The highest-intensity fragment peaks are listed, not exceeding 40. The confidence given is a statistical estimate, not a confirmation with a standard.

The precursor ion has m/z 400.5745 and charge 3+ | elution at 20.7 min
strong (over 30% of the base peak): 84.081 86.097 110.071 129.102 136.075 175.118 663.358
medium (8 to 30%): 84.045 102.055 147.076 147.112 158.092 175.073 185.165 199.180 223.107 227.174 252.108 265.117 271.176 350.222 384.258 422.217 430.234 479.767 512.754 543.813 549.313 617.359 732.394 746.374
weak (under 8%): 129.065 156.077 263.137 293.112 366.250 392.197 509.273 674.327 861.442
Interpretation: IKVLEQDKAR [99%]
Mods: none; Elemental formula: C52H94N16O16; Calculated mass: 1198.7034 Da; Mass error: -1.4 ppm; Explained intensity: 32%; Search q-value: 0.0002; Protein: Desmoplakin (DSP, P15924); Location: 1819-1828
Peak assignments:
immonium E-18: 84.045
immonium K-17: 84.081
immonium L/I: 86.097
immonium E: 102.055
y1-17: 158.092
y1: 175.118
y7^2: 430.234
y8^2: 479.767
y9^2: 543.813
y6: 746.374

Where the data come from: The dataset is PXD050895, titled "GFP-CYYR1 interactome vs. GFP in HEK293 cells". Sample species: Homo sapiens. The sample: strain: HEK293; material: cell lysate; extract: GFP-Trap affinity pull-down. Digested with trypsin. These are HCD spectra acquired on Q Exactive HF-X.